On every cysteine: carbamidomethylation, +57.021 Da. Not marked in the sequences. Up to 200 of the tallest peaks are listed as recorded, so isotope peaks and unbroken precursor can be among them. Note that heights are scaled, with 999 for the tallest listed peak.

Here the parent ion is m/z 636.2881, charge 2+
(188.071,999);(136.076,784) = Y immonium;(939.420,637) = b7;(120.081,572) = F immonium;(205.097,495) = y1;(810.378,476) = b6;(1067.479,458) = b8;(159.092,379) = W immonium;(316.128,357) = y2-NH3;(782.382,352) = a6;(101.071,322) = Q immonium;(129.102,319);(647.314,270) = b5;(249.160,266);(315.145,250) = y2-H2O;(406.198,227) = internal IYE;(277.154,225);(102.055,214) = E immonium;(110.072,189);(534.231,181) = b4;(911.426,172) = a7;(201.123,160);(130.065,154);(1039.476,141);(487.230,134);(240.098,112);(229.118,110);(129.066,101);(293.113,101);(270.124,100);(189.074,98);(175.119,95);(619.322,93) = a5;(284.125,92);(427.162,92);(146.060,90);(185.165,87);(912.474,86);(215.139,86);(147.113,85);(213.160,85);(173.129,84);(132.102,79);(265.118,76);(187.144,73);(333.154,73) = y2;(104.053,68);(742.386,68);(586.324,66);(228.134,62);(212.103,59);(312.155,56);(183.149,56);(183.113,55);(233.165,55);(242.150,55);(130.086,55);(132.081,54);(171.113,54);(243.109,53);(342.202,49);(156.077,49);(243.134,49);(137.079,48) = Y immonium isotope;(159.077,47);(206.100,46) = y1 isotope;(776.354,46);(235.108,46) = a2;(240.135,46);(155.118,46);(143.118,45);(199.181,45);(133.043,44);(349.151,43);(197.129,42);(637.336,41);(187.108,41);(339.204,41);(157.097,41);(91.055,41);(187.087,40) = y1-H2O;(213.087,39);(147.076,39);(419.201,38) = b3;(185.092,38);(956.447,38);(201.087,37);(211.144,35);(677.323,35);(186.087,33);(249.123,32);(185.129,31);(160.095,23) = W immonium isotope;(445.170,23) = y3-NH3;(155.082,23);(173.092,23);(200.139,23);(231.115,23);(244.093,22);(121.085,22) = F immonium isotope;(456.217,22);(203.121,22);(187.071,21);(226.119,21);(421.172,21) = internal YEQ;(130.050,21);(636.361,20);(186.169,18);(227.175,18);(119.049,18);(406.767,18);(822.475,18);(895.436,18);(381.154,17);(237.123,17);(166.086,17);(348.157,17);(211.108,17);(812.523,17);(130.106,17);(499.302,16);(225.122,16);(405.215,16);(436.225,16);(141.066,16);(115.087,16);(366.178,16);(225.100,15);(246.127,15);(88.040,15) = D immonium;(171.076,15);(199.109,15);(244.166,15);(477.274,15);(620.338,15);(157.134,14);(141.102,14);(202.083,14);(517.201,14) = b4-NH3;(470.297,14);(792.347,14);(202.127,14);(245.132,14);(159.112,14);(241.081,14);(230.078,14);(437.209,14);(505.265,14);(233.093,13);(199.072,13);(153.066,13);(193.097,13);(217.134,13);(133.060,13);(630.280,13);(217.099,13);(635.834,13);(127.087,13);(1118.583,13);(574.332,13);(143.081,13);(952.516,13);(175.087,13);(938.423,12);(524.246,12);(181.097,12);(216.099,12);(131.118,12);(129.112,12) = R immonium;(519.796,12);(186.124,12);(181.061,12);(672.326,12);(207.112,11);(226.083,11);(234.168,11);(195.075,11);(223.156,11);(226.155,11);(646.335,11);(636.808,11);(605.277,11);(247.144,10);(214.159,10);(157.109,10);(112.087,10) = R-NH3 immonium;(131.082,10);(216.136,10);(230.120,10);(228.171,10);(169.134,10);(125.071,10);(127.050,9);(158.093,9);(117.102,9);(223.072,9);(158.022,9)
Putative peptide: FDRDIYEQW
Reliability: 99%
PTMs: none; Elemental formula: C59H78N14O18; Monoisotopic mass: 1270.5619 Da; Mass error: -0.2 ppm; Matched intensity: 47%; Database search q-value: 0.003; From protein: 60S ribosomal protein L10 (NEMVEDRAFT_v1g178746, A7RJH6); Protein positions: 176-184; Species: Nematostella vectensis; Observed mass: 1270.562 Da

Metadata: The analysed material came from Nematostella vectensis. Enzyme: trypsin. Instrument used: Q Exactive. Fragments with a clear isotope pattern were recalculated as singly charged ions.